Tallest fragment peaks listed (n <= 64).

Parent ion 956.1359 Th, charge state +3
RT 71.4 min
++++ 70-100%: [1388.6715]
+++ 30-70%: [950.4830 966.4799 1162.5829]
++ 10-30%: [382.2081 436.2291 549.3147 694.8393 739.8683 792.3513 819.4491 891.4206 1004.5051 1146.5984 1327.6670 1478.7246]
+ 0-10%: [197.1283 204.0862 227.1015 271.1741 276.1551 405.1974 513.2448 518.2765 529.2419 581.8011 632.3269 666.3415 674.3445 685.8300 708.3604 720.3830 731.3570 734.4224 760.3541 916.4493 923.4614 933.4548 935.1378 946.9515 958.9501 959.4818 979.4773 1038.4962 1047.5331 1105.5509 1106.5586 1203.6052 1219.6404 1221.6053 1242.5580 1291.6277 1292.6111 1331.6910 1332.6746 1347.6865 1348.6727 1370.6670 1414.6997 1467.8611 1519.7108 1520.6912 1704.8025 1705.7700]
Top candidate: ANLHIGNVMPVGQM[Oxidation]PEGTIVC[Carbamidomethyl]NLEEK
Posterior probability: 70%
Other contenders: ANLHIGNVM[Oxidation]PVGQMPEGTIVC[Carbamidomethyl]NLEEK, 30%
Same sequence; the site is what is uncertain.
Observed mass: 2865.386 Da
Peak identities, taking the likeliest candidate: int. PV (197.1283), int. PE (227.1015), a3 (271.1741), y2 (276.1551), int. PVGQ (382.2081), y3 (405.1974), b4 (436.2291), y4 (518.2765), int. PVGQM[Oxidation] (529.2419), b5 (549.3147), y10^2 (581.8011), y5 (632.3269), b13^2 (666.3415), y12-H2O^2 (685.8300), y12^2 (694.8393), b7 (720.3830), b14-NH3^2 (731.3570), b14^2 (739.8683), y6 (792.3513), b8 (819.4491), y7 (891.4206), b9-NH3 (933.4548), b9 (950.4830), y17^2 (958.9501), b19-H2O^2 (979.4773), y8 (1004.5051), b10 (1047.5331), y9 (1105.5509), y9 13C (1106.5586), b11 (1146.5984), y10 (1162.5829), y11 (1291.6277), b13 (1331.6910), y12-H2O (1370.6670), y12 (1388.6715), b14 (1478.7246), b16 (1704.8025)

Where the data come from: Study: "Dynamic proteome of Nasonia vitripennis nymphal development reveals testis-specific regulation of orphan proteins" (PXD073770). The sample originates from Nasonia vitripennis. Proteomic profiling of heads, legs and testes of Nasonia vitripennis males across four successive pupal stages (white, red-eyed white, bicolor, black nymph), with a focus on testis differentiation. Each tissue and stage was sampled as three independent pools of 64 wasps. The peptides result from digestion with trypsin. The instrument in this experiment was Q Exactive HF.